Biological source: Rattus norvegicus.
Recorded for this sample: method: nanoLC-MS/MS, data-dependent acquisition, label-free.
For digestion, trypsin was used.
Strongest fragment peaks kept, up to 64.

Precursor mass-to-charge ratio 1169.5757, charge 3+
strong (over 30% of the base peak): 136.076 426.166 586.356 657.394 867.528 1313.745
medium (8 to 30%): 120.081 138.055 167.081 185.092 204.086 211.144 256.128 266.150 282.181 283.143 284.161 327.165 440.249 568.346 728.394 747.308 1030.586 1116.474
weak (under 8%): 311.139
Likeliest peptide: YFDYWGQGVMVTVSSAETTAPSVYPLAPGTALK (0.90)
Modifications: none | Bonds covered: 8 of 32 | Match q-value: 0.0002 | Precursor neutral mass: 3505.705 Da
Labelled peaks:
- y6, 586.356
- y9, 867.528
- y13, 1313.745
- imm Y, 136.076
- y7, 657.394
- b3, 426.166
- internal-PS, 185.092
- internal-PSV, 284.161
- internal-APGT, 327.165
- y10, 1030.586
- internal-PS-H2O, 167.081
- internal-PSV-H2O, 266.150
- b9, 1116.474
- a2, 283.143
- internal-APS, 256.128
- imm F, 120.081
- internal-PLA, 282.181
- internal-PGTAL, 440.249
- internal-PL, 211.144
- y6-H2O, 568.346
- b2, 311.139